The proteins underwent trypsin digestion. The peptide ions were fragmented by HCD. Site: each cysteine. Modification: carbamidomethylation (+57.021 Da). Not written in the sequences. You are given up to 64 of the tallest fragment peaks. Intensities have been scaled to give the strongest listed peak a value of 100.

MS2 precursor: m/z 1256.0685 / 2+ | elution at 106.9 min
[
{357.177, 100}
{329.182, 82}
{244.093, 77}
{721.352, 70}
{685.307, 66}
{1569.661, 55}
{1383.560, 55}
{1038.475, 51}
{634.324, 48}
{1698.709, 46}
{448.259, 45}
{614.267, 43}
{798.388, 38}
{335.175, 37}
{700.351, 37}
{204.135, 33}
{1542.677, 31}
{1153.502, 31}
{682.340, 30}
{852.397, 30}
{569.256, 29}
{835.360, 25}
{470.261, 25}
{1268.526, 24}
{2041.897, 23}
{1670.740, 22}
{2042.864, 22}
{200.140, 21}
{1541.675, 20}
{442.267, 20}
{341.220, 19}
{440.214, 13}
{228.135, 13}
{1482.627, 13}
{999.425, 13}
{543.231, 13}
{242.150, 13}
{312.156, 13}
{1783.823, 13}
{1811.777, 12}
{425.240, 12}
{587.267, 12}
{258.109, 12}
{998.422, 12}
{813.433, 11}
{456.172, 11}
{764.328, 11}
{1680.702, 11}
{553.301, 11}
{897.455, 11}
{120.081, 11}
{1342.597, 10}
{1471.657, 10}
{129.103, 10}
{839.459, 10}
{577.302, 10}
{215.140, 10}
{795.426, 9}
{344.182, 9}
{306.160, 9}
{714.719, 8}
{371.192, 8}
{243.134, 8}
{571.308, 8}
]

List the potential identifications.
AGDIITELESVDDDWMSGELMGK
ID confidence: 99%

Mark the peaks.
129.103 -> y1-H2O, 204.135 -> y2, 215.140 -> internal IT, 243.134 -> internal EL, 244.093 -> b3, 329.182 -> a4, 335.175 -> y3, 344.182 -> internal ITE, 357.177 -> b4, 442.267 -> a5, 448.259 -> y4, 470.261 -> b5, 553.301 -> b6-H2O, 571.308 -> b6, 577.302 -> y5, 634.324 -> y6, 682.340 -> b7-H2O, 700.351 -> b7, 721.352 -> y7, 795.426 -> b8-H2O, 813.433 -> b8, 852.397 -> y8, 1038.475 -> y9, 1153.502 -> y10, 1268.526 -> y11, 1383.560 -> y12, 1482.627 -> y13, 1569.661 -> y14, 1680.702 -> y15-H2O, 1698.709 -> y15, 1811.777 -> y16

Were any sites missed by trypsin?
No, none.

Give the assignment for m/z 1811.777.
m/z 1811.777 is identified as y16, representing the last 16 residues (LESVDDDWMSGELMGK), charge 1+.